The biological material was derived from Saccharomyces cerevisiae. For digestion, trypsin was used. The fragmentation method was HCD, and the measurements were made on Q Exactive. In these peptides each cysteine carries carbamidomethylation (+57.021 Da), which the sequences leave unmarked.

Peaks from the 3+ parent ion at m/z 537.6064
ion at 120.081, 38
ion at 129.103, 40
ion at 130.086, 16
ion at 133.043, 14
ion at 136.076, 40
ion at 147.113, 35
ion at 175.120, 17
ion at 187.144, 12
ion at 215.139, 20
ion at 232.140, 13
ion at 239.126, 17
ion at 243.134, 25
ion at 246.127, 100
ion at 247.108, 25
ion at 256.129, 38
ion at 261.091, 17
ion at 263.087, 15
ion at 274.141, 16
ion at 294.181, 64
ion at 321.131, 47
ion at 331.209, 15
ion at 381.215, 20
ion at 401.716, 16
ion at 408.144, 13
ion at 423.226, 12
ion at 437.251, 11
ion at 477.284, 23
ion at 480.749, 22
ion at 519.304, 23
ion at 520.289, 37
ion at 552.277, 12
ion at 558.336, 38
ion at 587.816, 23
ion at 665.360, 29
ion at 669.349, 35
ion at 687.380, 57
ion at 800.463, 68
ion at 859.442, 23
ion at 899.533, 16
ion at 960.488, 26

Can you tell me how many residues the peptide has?
13 residues in total.

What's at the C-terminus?
R, arginine.

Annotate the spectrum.
- y1 +R, 175.120
- y3 +YV, 437.251
- y4 +D, 552.277
- y5 +L, 665.360
- y6(2+) +H, 401.716
- y7 +G, 859.442
- y8 +T, 960.488
- y8(2+), 480.749
- y10(2+) +TL, 587.816
- y11(2+) +Y, 669.349
- a1, 133.043
- a2, 246.127
- Y immonium, 136.076

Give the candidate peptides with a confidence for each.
{"CLYTLTGHLDYVR": "99%"}

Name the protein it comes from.
Coatomer subunit alpha (COP1, P53622), residues 87 to 99.